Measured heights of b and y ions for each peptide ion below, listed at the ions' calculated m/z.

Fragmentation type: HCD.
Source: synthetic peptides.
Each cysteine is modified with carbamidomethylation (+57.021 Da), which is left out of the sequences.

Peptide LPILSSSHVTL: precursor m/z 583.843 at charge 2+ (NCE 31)
211.144 (int. 100) (b2)
843.457 (int. 84) (y8)
527.301 (int. 54) (y10++)
730.373 (int. 50) (y7)
418.237 (int. 45) (b8++)
324.228 (int. 44) (b3)
956.541 (int. 41) (y9)
233.150 (int. 33) (y2)
518.295 (int. 22) (b10++)
835.467 (int. 22) (b8)
1053.594 (int. 16) (y10)
437.312 (int. 13) (b4)
467.771 (int. 11) (b9++)
643.341 (int. 11) (y6)
469.277 (int. 10) (y4)
132.102 (int. 9) (y1)
934.536 (int. 9) (b9)
698.408 (int. 6) (b7)
556.309 (int. 5) (y5)
524.344 (int. 4) (b5)
332.218 (int. 2) (y3)

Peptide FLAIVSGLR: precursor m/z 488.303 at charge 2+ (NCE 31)
715.446 (int. 100) (y7)
531.325 (int. 39) (y5)
261.160 (int. 34) (b2)
644.409 (int. 28) (y6)
332.197 (int. 19) (b3)
432.257 (int. 16) (y4)
828.530 (int. 7) (y8)
175.119 (int. 4) (y1)
345.224 (int. 4) (y3)
445.281 (int. 1) (b4)

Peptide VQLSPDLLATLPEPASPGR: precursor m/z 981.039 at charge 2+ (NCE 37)
810.410 (int. 100) (y8)
228.134 (int. 97) (b2)
584.315 (int. 80) (y6)
1095.579 (int. 48) (y11)
1533.827 (int. 39) (y15)
1024.542 (int. 35) (y10)
329.193 (int. 27) (y3)
923.495 (int. 24) (y9)
1208.663 (int. 24) (y12)
341.218 (int. 21) (b3)
1321.747 (int. 14) (y13)
416.225 (int. 11) (y4)
1620.859 (int. 11) (y16)
175.119 (int. 7) (y1)
428.250 (int. 6) (b4)
1733.943 (int. 6) (y17)
1436.774 (int. 4) (y14)
713.358 (int. 3) (y7)
487.262 (int. 2) (y5)
753.414 (int. 2) (b7)
767.417 (int. 2) (y15++)

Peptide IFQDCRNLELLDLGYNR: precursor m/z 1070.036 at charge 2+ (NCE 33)
622.331 (int. 100) (y5)
818.417 (int. 97) (y13++)
1517.742 (int. 63) (b12)
175.119 (int. 17) (y1)
963.526 (int. 16) (y8)
1176.547 (int. 13) (b9)
1319.695 (int. 13) (y11)
850.442 (int. 10) (y7)
509.247 (int. 9) (y4)
1092.568 (int. 9) (y9)
737.358 (int. 8) (y6)
1205.652 (int. 7) (y10)
1402.715 (int. 7) (b11)
934.420 (int. 5) (b7)
1013.494 (int. 5) (y16++)
1047.504 (int. 5) (b8)
1289.631 (int. 5) (b10)
1964.953 (int. 5) (b16)
289.162 (int. 4) (y2)
389.218 (int. 4) (b3)
588.777 (int. 4) (b9++)
820.377 (int. 4) (b6)
1687.847 (int. 4) (b14)
1630.826 (int. 3) (b13)

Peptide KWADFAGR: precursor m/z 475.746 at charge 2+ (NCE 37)
636.310 (int. 100) (y6)
450.246 (int. 87) (y4)
822.389 (int. 82) (y7)
565.273 (int. 24) (y5)
175.119 (int. 15) (y1)
303.178 (int. 7) (y3)
232.140 (int. 4) (y2)
315.182 (int. 3) (b2)
386.219 (int. 1) (b3)

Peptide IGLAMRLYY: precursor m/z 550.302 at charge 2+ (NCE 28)
986.513 (int. 100) (y8)
816.407 (int. 87) (y6)
745.370 (int. 49) (y5)
929.491 (int. 36) (y7)
182.081 (int. 33) (y1)
918.523 (int. 28) (b8)
171.113 (int. 22) (b2)
755.460 (int. 21) (b7)
284.197 (int. 17) (b3)
345.145 (int. 11) (y2)
614.330 (int. 11) (y4)
642.376 (int. 10) (b6)
465.249 (int. 8) (y7++)
355.234 (int. 5) (b4)
378.233 (int. 3) (b7++)
373.189 (int. 2) (y5++)
459.765 (int. 2) (b8++)
321.691 (int. 1) (b6++)